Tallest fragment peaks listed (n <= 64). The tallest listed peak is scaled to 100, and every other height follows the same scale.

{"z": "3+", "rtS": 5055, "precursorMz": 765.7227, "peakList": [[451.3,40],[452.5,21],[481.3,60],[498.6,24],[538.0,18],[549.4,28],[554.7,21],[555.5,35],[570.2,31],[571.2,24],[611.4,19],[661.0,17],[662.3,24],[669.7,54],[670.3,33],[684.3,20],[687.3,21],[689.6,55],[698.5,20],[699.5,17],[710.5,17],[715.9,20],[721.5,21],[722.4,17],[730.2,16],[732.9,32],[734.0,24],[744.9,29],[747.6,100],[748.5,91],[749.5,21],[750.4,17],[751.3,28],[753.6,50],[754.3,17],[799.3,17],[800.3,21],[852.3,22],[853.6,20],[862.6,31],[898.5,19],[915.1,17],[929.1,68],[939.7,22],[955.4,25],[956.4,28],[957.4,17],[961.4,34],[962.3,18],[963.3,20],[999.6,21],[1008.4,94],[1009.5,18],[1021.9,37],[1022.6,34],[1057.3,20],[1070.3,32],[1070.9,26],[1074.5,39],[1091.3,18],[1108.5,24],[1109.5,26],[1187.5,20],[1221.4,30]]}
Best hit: (tmtpro)-EDLNQGILQQFEHWPH (confidence 99%)
Elemental formula: C98[13C]7H152N26[15N]2O30
Mass error: +2.5 ppm
Cleavages seen: 9 of 15
Source protein: Tudor domain-containing protein 7 (TDRD7, Q8NHU6)
Protein positions: 267-282
Order not shown by the fragments: E1-D2, N4-G6, F11-H13
Interpreted peaks: 929.1 -> b13^2, 1074.5 -> b7, 1021.9 -> b14^2, 961.4 -> b6, 1070.3 -> b15^2, 1221.4 -> y9, 549.4 -> b2, 1108.5 -> y8, 662.3 -> b3, 852.3 -> y6, 554.7 -> y8^2, 687.3 -> y5-18 or y11-18^2, 1187.5 -> b8, 963.3 -> y7-17, 611.4 -> y9^2, 962.3 -> b6 isotope

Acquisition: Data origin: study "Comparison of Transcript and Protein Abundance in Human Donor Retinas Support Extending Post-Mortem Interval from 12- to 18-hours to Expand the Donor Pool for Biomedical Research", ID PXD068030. Species sampled: Homo sapiens. Recorded for this sample: material: retina (macular punch inferior to fovea); mixed in multiplex: post-mortem interval 12 h and 18 h, 7 donors; fraction: high pH fraction 25% acetonitrile. Proteolysis was carried out with trypsin. The mass spectrometer used was Orbitrap Eclipse, with CID as the fragmentation method. Fragments were measured at unit resolution, so match them within 0.5 m/z.